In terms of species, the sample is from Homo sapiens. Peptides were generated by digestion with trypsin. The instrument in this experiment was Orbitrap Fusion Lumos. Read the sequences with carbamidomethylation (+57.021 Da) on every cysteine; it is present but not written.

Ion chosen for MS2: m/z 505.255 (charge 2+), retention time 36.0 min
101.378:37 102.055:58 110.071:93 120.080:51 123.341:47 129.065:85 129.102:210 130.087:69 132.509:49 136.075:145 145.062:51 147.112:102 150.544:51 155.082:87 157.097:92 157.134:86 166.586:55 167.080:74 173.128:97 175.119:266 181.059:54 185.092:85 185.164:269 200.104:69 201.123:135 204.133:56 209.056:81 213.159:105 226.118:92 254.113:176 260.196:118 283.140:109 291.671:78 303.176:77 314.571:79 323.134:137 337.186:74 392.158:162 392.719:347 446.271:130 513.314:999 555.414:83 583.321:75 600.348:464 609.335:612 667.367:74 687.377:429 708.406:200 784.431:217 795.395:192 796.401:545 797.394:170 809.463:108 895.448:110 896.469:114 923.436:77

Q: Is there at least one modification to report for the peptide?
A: Yes, the peptide carries cyclisation to pyroglutamate on the N-terminus.

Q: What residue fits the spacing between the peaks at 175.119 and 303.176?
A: Difference 128.057, in line with glutamine (Q) (residue mass 128.059).

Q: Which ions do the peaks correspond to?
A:
y1+	175.119
y2+	303.176
y4+	513.314
y5+	600.348
y6+	687.377
y7+	784.431
y7++	392.719
b3+	323.134
y5-NH3+	583.321
y5-H2O++	291.671
b2-NH3+	209.056
b4-H2O+	392.158

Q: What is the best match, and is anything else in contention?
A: {"(pyro)-QNPSSPLQR": "very high, 99%"}